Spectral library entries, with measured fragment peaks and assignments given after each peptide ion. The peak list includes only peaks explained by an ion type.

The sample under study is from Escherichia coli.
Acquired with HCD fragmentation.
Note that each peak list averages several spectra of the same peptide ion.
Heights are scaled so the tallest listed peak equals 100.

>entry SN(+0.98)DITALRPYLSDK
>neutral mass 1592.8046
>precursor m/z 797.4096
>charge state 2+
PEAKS
129.102, int 94 <y1-H2O>
130.086, int 35 <y1-NH3>
136.076, int 29 <immonium Y>
147.113, int 71 <y1>
157.133, int 8 <internal AL-CO>
183.113, int 30 <internal LS-H2O>
185.128, int 8 <internal AL>
187.144, int 11 <internal IT-CO>
197.128, int 9 <internal IT-H2O>
201.123, int 23 <internal LS>
203.066, int 19 <b2>
215.139, int 13 <internal IT>
229.118, int 10 <internal DI>
231.062, int 7 <internal N(+0.98)D>
244.129, int 10 <y2-H2O>
262.140, int 39 <y2>
300.082, int 9 <b3-H2O>
318.093, int 100 <b3>
349.172, int 53 <y3>
403.182, int 41 <a4>
431.177, int 15 <b4>
462.255, int 15 <y4>
532.224, int 7 <b5>
582.326, int 18 <y10(2+)>
585.249, int 8 <b6-H2O>
603.260, int 8 <b6>
638.867, int 64 <y11(2+)>
696.380, int 74 <y12(2+)>
722.370, int 37 <y6>
753.893, int 27 <y13(2+)>
788.407, int 39 <parent-H2O(2+)>
872.446, int 32 <b8>
878.474, int 27 <y7>
991.560, int 29 <y8>
1044.583, int 7 <y9-H2O>
1062.596, int 48 <y9>
1132.564, int 14 <b10>
1145.629, int 9 <y10-H2O>
1146.623, int 10 <y10-NH3>
1163.643, int 91 <y10>
1276.726, int 19 <y11>
1332.677, int 17 <b12>
1391.746, int 8 <y12>
1447.708, int 32 <b13>
$$$$
Estimated confidence: almost certain, 99%

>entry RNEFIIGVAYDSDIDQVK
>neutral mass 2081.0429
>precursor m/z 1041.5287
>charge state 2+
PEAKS
147.113, int 55 <y1>
228.171, int 7 <y2-H2O>
246.181, int 58 <y2>
271.150, int 6 <b2>
343.161, int 5 <internal DQV>
350.135, int 5 <internal AYD>
356.229, int 29 <y3-H2O>
357.177, int 12 <internal IDQ>
357.213, int 43 <y3-NH3>
374.240, int 50 <y3>
400.194, int 24 <b3>
481.157, int 7 <internal YDSD>
489.267, int 55 <y4>
547.263, int 16 <b4>
602.351, int 57 <y5>
632.351, int 12 <a5>
660.346, int 54 <b5>
745.436, int 17 <a6>
773.431, int 83 <b6>
804.410, int 49 <y7>
830.452, int 20 <b7>
901.525, int 25 <a8>
919.439, int 12 <y8>
929.521, int 100 <b8>
972.562, int 8 <a9>
1000.557, int 53 <b9>
1033.018, int 21 <parent-NH3(2+)>
1082.500, int 14 <y9>
1153.537, int 31 <y10>
1163.622, int 27 <b10>
1278.648, int 62 <b11>
1309.628, int 26 <y12>
1365.679, int 8 <b12>
1422.710, int 11 <y13>
1480.706, int 90 <b13>
1593.791, int 20 <b14>
1708.817, int 69 <b15>
1836.876, int 26 <b16>
1907.944, int 7 <y17-H2O>
1935.947, int 13 <b17>
$$$$
Estimated confidence: almost certain, 99%